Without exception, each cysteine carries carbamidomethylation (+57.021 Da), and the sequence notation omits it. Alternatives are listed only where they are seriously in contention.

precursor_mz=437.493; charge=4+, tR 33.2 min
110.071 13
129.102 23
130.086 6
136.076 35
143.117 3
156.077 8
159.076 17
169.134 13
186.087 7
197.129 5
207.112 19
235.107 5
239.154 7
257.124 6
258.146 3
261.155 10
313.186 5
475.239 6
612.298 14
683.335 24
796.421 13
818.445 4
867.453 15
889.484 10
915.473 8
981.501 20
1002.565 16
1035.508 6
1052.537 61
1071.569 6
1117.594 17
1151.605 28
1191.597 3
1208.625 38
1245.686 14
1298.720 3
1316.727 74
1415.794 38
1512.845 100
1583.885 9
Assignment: YAPVAKDLASRDVVSR
How sure: 99%
Alternative assignments: none in contention
PTMs: none
Theoretical neutral mass: 1745.9424 Da
Matched intensity: 53%
Backbone bonds with an ion: 9 of 15
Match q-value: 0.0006
Species: Mus musculus
Residues whose order the peaks leave open: S10-R16
What each peak is:
imm Y	136.076
int. AS	159.076
int. PV-CO	169.134
int. PV	197.129
a2	207.112
b2	235.107
y7	818.445
y8	889.484
y9	1002.565
y10	1117.594
y11	1245.686
y12-H2O	1298.720
y12	1316.727
y13	1415.794
y14	1512.845
y15	1583.885

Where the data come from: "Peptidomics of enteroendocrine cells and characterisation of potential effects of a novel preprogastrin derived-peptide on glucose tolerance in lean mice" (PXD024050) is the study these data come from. Sample source (organism): Mus musculus. Peptides were generated by digestion with trypsin. Spectrometer: Q Exactive.